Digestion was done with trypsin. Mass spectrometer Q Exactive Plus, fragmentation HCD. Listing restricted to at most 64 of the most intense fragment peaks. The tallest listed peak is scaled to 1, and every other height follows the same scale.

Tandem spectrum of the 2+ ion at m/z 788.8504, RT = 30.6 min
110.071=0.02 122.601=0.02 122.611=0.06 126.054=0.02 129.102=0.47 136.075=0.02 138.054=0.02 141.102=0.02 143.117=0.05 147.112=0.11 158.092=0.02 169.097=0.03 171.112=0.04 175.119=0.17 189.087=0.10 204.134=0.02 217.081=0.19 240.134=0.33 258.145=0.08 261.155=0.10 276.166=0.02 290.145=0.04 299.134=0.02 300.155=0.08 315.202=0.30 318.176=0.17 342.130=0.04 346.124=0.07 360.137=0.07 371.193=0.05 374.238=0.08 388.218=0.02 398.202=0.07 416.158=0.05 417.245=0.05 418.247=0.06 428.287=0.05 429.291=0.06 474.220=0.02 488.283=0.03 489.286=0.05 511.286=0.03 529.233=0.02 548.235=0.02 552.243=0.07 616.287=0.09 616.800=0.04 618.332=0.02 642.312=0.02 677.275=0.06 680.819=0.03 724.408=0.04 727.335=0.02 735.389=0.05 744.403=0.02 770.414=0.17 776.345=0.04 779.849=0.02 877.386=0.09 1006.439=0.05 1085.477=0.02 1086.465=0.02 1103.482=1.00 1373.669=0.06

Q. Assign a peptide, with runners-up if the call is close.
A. SEEKPETVEEEDR
Confidence: confident

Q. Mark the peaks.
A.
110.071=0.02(unassigned) 122.601=0.02(unassigned) 122.611=0.06(unassigned) 126.054=0.02(unassigned) 129.102=0.47(unassigned) 136.075=0.02(unassigned) 138.054=0.02(unassigned) 141.102=0.02(unassigned) 143.117=0.05(unassigned) 147.112=0.11(unassigned) 158.092=0.02(y1-17) 169.097=0.03(unassigned) 171.112=0.04(unassigned) 175.119=0.17(y1) 189.087=0.10(a2) 204.134=0.02(unassigned) 217.081=0.19(b2) 240.134=0.33(internal EK-18) 258.145=0.08(internal EK) 261.155=0.10(unassigned) 276.166=0.02(unassigned) 290.145=0.04(y2) 299.134=0.02(unassigned) 300.155=0.08(unassigned) 315.202=0.30(unassigned) 318.176=0.17(unassigned) 342.130=0.04(unassigned) 346.124=0.07(b3) 360.137=0.07(unassigned) 371.193=0.05(unassigned) 374.238=0.08(unassigned) 388.218=0.02(unassigned) 398.202=0.07(unassigned) 416.158=0.05(unassigned) 417.245=0.05(unassigned) 418.247=0.06(unassigned) 428.287=0.05(unassigned) 429.291=0.06(unassigned) 474.220=0.02(b4) 488.283=0.03(unassigned) 489.286=0.05(unassigned) 511.286=0.03(unassigned) 529.233=0.02(unassigned) 548.235=0.02(y4) 552.243=0.07(y9^2) 616.287=0.09(y10^2) 616.800=0.04(unassigned) 618.332=0.02(unassigned) 642.312=0.02(unassigned) 677.275=0.06(y5) 680.819=0.03(y11^2) 724.408=0.04(unassigned) 727.335=0.02(unassigned) 735.389=0.05(unassigned) 744.403=0.02(unassigned) 770.414=0.17(unassigned) 776.345=0.04(y6) 779.849=0.02(prec-18^2) 877.386=0.09(y7) 1006.439=0.05(y8) 1085.477=0.02(y9-18) 1086.465=0.02(y9-17) 1103.482=1.00(y9) 1373.669=0.06(unassigned)

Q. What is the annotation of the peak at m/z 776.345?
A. Ion: y6. m/z: 776.345. Corresponds to the last 6 residues (VEEEDR), charge 1+.

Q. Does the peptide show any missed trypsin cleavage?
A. No site was missed.

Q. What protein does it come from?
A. Caytaxin (Atcay, Q8BHE3), residues 347 to 359.

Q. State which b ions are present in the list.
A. b2, b3 and b4.